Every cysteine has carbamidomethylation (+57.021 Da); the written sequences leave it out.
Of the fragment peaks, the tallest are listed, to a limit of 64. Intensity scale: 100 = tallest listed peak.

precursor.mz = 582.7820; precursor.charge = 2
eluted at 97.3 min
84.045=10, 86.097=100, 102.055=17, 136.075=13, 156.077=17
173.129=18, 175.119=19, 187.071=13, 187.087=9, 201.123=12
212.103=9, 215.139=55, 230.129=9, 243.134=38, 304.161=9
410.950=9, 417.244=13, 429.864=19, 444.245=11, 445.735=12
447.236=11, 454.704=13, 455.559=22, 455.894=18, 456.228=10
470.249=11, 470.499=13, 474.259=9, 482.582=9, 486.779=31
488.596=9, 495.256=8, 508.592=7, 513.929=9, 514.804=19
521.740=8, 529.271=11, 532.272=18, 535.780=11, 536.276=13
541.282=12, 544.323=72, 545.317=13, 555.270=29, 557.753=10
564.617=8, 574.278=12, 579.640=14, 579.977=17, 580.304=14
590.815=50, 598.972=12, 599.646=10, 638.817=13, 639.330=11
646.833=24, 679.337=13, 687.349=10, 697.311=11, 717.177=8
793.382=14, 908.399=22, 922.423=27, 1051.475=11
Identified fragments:
84.045  immonium E-18
86.097  immonium L/I
102.055  immonium E
175.119  y_1
215.139  a_2
243.134  b_2
304.161  y_2
417.244  y_3
532.272  y_4
679.337  y_5
793.382  y_6
922.423  y_7
1051.475  y_8
Candidates, best first: {"LEENFDLER": 0.99}
Mods: none
Monoisotopic mass: 1163.5459 Da
Mass error: +3.1 ppm
Share of listed intensity explained: 31%
Backbone bonds with an ion: 8 of 8
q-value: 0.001
Protein: Acetyl-coa carboxylase (ACC, B5YMF5)
Residues: 1188-1196
Observed mass: 1163.549 Da

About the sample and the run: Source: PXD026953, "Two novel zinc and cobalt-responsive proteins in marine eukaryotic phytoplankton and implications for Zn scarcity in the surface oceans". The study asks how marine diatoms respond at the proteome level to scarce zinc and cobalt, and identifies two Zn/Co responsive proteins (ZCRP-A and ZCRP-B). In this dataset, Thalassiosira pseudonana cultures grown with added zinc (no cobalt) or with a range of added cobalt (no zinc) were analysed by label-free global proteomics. Digest: trypsin. Measurements were performed with Q Exactive as the instrument.